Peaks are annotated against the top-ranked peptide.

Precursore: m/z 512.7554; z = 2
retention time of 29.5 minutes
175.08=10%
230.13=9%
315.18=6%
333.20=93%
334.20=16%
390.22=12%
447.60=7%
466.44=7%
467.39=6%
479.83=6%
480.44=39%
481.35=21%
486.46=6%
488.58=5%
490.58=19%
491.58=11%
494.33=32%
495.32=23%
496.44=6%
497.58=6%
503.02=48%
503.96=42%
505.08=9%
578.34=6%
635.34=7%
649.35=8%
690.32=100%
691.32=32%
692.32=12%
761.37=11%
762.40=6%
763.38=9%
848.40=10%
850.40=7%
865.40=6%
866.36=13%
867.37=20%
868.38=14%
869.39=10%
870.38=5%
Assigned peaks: 175.08 y1, 390.22 b1, 578.34 b3, 635.34 y6, 649.35 b4, 763.38 b5, 850.40 b6
Candidates, best first:
1. [TMT6plex]-C[Carbamidomethyl]STANSR, very likely, 90%
Mods: a TMT 6/10/11-plex tag on the N-terminus and carbamidomethylation on C1; Chemical formula: C36[13C]4H70N13[15N]O15S; Monoisotopic mass: 1023.4970 Da; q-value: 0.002; Source protein: Ubiquitin carboxyl-terminal hydrolase 24 (USP24, Q9UPU5); Protein's organism: Homo sapiens; Neutral mass: 1023.496 Da; Order taken from the database: S2-T3

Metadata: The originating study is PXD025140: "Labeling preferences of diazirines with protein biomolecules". Sampled organism(s): Homo sapiens. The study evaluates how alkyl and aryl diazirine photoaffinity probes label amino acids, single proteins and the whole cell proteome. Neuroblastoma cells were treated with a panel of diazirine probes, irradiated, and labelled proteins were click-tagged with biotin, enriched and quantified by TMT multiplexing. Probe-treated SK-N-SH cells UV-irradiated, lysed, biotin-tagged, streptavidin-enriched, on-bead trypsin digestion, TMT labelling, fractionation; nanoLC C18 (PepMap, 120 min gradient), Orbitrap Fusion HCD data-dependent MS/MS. Conditions of this sample: strain: SK-N-SH; material: cells; extract: streptavidin enrichment of probe-labelled proteins, tryptic peptides; fraction: fraction 1. The sample was digested using trypsin. Mass spectrometer Orbitrap Fusion, fragmentation CID. The fragment scans are low resolution (about ±0.5 m/z).